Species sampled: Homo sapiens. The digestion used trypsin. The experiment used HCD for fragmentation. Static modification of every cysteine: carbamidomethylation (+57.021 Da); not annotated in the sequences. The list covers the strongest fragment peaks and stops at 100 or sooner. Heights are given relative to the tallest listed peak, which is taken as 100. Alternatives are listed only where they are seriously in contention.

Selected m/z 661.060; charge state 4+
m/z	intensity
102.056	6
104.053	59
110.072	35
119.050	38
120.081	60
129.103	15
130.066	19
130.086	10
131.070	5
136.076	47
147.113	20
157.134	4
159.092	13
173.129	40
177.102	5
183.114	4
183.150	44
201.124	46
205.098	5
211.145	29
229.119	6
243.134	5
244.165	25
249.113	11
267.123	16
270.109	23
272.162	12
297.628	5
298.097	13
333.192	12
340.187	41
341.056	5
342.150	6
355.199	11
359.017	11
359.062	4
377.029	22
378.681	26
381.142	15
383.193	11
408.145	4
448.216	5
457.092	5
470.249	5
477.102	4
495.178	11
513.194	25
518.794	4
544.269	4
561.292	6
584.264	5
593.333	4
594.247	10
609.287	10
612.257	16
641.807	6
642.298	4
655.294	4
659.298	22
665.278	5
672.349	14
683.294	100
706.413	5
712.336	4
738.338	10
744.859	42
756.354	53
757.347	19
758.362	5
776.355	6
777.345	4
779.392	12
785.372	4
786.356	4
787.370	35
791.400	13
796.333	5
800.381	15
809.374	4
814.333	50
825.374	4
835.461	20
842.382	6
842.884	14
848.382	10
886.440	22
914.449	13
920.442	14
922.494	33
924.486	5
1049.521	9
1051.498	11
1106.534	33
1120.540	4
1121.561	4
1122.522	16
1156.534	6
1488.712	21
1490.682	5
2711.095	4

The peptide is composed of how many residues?
Number of residues: 23.

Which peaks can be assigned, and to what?
y1+ 147.113; y2+ 333.192; y3+ 470.249; y5+ 672.349; y6+ 787.370; y7+ 886.440; y9+ 1106.534; y13+ 1488.712; y13++ 744.859; y14++ 809.374; y16++ 914.449; b2+ 298.097; b4+ 513.194; b5+ 612.257; b6+ 683.294; b6++ 342.150; b7+ 814.333; y1-H2O+ 129.103; y1-NH3+ 130.086; y14-H2O++ 800.381; b3-H2O+ 408.145; b4-H2O+ 495.178; b5-H2O+ 594.247; b5-H2O++ 297.628; b6-H2O+ 665.278; b7-H2O+ 796.333; a5+ 584.264; a6+ 655.294; internal PI-CO 183.150; internal DI-CO 201.124; internal PI 211.145; internal DI 229.119; internal IE 243.134; internal PGD 270.109; internal PIE 340.187; internal PGDI 383.193; internal PIEPGD 609.287; imm(E) 102.056; imm(M) 104.053; imm(H) 110.072; imm(Y) 136.076; imm(W) 159.092

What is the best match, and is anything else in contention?
HCQSVAMPIEPGDIGYVDTTHWK [firm]

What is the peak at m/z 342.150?
The signal at m/z 342.150 corresponds to b6++, namely the first 6 residues (HCQSVA), charge 2+.

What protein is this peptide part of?
Bombesin receptor-activated protein C6orf89 (C6orf89, Q6UWU4), residues 303 to 325.

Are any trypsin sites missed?
No missed cleavages.